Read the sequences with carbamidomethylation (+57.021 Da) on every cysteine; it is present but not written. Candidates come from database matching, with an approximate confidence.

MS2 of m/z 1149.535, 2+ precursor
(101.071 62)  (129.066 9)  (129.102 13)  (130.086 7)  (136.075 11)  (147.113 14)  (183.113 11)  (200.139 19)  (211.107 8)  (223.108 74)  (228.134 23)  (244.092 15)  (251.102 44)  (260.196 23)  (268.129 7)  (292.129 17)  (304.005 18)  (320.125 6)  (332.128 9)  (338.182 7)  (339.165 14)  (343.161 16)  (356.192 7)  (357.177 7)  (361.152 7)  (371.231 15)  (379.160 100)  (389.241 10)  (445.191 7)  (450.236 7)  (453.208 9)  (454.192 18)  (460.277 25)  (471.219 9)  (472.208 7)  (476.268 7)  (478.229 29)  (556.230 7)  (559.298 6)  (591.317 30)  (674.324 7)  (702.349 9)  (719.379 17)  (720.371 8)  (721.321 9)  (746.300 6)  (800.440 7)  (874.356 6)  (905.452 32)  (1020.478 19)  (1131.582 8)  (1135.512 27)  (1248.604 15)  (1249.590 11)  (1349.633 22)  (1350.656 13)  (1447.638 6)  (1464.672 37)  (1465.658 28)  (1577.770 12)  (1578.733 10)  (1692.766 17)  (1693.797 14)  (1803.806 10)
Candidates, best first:
#1 SYQVQDIDTLDDWQMAEIK - almost certain, 99%
Molecular formula: C100H152N24O36S; Matched intensity: 77%; Bonds covered: 17 of 18; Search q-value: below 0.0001; Measured neutral mass: 2297.055 Da; Stretches of unproven order: S1-Y2
Assignments:
(101.071 62)[Imm-Q]  (129.066 9)[unassigned]  (129.102 13)[y1-H2O]  (130.086 7)[y1-NH3]  (136.075 11)[Imm-Y]  (147.113 14)[y1]  (183.113 11)[unassigned]  (200.139 19)[internal-QV-CO]  (211.107 8)[unassigned]  (223.108 74)[a2]  (228.134 23)[internal-QV]  (244.092 15)[internal-QD]  (251.102 44)[b2]  (260.196 23)[y2]  (268.129 7)[unassigned]  (292.129 17)[internal-YQ]  (304.005 18)[unassigned]  (320.125 6)[unassigned]  (332.128 9)[internal-MAE]  (338.182 7)[unassigned]  (339.165 14)[unassigned]  (343.161 16)[internal-VQD]  (356.192 7)[internal-QVQ]  (357.177 7)[internal-QDI]  (361.152 7)[b3-H2O]  (371.231 15)[y3-H2O]  (379.160 100)[b3]  (389.241 10)[y3]  (445.191 7)[internal-DIDT]  (450.236 7)[a4]  (453.208 9)[unassigned]  (454.192 18)[unassigned]  (460.277 25)[y4]  (471.219 9)[internal-QVQD]  (472.208 7)[internal-QDID]  (476.268 7)[unassigned]  (478.229 29)[b4]  (556.230 7)[unassigned]  (559.298 6)[unassigned]  (591.317 30)[y5]  (674.324 7)[unassigned]  (702.349 9)[y6-NH3]  (719.379 17)[y6]  (720.371 8)[unassigned]  (721.321 9)[b6]  (746.300 6)[unassigned]  (800.440 7)[unassigned]  (874.356 6)[unassigned]  (905.452 32)[y7]  (1020.478 19)[y8]  (1131.582 8)[unassigned]  (1135.512 27)[y9]  (1248.604 15)[y10]  (1249.590 11)[unassigned]  (1349.633 22)[y11]  (1350.656 13)[unassigned]  (1447.638 6)[y12-NH3]  (1464.672 37)[y12]  (1465.658 28)[unassigned]  (1577.770 12)[y13]  (1578.733 10)[unassigned]  (1692.766 17)[y14]  (1693.797 14)[unassigned]  (1803.806 10)[y15-NH3]

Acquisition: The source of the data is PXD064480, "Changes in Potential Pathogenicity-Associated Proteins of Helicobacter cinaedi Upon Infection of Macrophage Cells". Sampled organism(s): Helicobacter cinaedi CCUG 18818 = ATCC BAA-847. The protein sample was treated with trypsin for digestion. The instrument was Q Exactive HF.